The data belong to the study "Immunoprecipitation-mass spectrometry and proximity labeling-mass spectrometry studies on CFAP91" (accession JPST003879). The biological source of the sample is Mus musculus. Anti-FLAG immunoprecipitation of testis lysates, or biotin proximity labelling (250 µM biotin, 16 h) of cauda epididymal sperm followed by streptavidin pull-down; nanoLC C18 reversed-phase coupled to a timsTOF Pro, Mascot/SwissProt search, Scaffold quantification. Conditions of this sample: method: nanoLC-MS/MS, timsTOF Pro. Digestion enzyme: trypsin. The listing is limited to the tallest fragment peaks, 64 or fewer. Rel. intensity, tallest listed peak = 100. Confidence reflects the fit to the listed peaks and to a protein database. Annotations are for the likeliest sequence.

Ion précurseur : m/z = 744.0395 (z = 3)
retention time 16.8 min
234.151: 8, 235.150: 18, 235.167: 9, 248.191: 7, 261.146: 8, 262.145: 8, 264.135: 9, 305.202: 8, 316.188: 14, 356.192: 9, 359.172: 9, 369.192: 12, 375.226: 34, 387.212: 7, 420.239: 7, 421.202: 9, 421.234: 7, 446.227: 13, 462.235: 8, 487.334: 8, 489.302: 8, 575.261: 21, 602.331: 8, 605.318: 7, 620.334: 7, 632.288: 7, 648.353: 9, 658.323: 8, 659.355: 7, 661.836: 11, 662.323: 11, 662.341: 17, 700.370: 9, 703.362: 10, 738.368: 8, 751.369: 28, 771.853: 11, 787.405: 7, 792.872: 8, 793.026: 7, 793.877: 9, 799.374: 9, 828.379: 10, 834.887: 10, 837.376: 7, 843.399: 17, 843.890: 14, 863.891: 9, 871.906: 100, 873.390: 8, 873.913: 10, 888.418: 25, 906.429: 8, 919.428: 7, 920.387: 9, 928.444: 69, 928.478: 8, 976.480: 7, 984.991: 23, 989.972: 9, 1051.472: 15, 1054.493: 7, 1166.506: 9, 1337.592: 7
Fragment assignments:
620.334 → y6
661.836 → y12++
738.368 → precursor-NH3+++
751.369 → y7
792.872 → y14++
834.887 → y15-NH3++
843.399 → y15++
871.906 → y16++
888.418 → y8
919.428 → y17-H2O++
928.444 → y17++
976.480 → y18-NH3++
984.991 → y18++
1051.472 → y9
Sequence: NFIIGTFDATVYHMTVDGTK
Est. probability: 0.99
Mass error: +8.5 ppm | Explained intensity: 40% | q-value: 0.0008 | From protein: Cilia- and flagella-associated protein 251 (Cfap251, E9Q743) | Protein positions: 728-747 | Species: Mus musculus | Observed mass: 2229.097 Da | Stretches of unproven order: N1-F2, F7-D8, A9-V11, T15-K20